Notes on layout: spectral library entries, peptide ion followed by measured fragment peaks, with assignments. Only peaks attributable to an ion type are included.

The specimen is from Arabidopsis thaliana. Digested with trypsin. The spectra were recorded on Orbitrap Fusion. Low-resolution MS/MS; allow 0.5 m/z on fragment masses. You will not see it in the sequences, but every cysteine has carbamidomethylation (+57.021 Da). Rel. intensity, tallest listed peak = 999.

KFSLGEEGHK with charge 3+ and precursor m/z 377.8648
110.0 ; intensité 999 "H immonium"
120.1 ; intensité 975 "F immonium"
129.1 ; intensité 959 "y1-H2O+"
656.3 ; intensité 790 "y6+"
341.2 ; intensité 739 "y3+"
470.2 ; intensité 711 "y4+"
284.0 ; intensité 633 "y2+"
363.1 ; intensité 603 "b3+"
276.1 ; intensité 500 "b2+"
346.1 ; intensité 498 "b3-NH3+"
171.1 ; intensité 432 "y3++"
259.1 ; intensité 285 "b2-NH3+"
258.1 ; intensité 284 "b2-H2O+ or b5-H2O++"
147.1 ; intensité 261 "y1+"
599.3 ; intensité 234 "y5+"
769.3 ; intensité 223 "y7+"
248.0 ; intensité 219 "a2+"
533.3 ; intensité 194 "b5+"
Assignment confidence: very high